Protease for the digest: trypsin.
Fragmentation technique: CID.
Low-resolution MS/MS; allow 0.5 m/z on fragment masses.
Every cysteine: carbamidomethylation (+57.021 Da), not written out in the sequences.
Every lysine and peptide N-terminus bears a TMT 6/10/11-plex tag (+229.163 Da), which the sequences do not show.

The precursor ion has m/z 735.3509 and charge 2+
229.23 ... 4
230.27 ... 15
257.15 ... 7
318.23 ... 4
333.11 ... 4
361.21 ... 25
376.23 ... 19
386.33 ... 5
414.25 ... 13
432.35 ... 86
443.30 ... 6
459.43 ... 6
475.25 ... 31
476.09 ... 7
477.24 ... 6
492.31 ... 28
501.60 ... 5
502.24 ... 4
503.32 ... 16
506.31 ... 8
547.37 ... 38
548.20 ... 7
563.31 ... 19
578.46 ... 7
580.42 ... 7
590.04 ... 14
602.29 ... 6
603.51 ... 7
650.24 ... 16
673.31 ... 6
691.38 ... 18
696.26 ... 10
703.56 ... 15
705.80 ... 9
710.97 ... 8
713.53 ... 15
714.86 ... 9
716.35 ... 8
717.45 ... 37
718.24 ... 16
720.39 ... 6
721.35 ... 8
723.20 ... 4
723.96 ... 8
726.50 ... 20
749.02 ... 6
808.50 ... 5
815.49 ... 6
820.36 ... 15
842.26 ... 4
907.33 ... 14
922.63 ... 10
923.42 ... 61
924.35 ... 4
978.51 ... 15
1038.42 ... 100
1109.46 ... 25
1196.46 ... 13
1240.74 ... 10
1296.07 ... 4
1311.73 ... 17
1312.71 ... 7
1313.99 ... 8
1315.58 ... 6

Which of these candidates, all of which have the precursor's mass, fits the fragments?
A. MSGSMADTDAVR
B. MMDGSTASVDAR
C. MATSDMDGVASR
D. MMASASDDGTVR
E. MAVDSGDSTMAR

Answer D: MMASASDDGTVR. Matched b and y fragment ions: 5 for A, 8 for B, 6 for C, 17 for D and 5 for E.

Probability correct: 99%
Explained peaks: 257.15 (y(2)-17), 333.11 (a(1)), 361.21 (b(1)), 414.25 (y(4)-18), 432.35 (y(4)), 492.31 (b(2)), 547.37 (y(5)), 548.20 (y(5) isotope), 563.31 (b(3)), 650.24 (b(4)), 721.35 (b(5)), 726.50 (p-18^2+), 808.50 (b(6)), 820.36 (y(8)), 907.33 (y(9)), 923.42 (b(7)), 924.35 (b(7) isotope), 978.51 (y(10)), 1038.42 (b(8)), 1109.46 (y(11)), 1196.46 (b(10))